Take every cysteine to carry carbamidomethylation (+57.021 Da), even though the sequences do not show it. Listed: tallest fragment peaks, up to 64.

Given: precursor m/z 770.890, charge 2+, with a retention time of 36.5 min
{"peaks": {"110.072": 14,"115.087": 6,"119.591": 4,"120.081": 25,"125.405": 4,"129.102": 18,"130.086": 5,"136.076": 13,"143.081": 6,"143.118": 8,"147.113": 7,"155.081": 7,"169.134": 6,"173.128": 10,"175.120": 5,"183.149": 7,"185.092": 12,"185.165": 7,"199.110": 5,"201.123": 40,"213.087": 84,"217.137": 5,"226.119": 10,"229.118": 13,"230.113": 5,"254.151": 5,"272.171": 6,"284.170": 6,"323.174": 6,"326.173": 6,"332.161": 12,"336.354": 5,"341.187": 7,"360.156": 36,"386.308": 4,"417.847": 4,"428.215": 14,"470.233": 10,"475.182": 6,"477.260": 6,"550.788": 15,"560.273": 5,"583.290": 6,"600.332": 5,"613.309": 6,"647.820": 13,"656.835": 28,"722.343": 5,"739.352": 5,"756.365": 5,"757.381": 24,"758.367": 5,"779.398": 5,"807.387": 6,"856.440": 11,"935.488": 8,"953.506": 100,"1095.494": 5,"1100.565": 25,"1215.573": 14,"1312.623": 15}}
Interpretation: DLPDFPVSTVEGHK, very high, 99%
Theoretical neutral mass: 1539.7569 Da | Bond coverage: 10 of 13 | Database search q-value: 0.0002 | Neutral mass: 1539.765 Da | Residues whose order the peaks leave open: D1-L2, S8-V10
Peak assignments: y9 = 953.506 | int(PD) = 213.087 | a2 = 201.123 | int(PDF) = 360.156 | y12²⁺ = 656.835 | y10 = 1100.565 | imm. F = 120.081 | y7 = 757.381 | y1-H2O = 129.102 | y10²⁺ = 550.788 | imm. H = 110.072 | y12-H2O²⁺ = 647.820 | b2 = 229.118 | int(PD-CO) = 185.092 | y8 = 856.440 | y4 = 470.233 | y9-H2O = 935.488 | y3 = 341.187 | y1 = 147.113 | y9²⁺ = 477.260 | y2 = 284.170 | b3 = 326.173 | y1-NH3 = 130.086

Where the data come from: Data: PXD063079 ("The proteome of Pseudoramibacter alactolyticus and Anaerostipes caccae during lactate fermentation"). The study's record names Anaerostipes caccae and Pseudoramibacter alactolyticus. Recorded for this sample: material: cells; time: mid-exponential phase. The proteins had been digested by trypsin. Peptides were fragmented with HCD and the spectra were recorded on Q Exactive.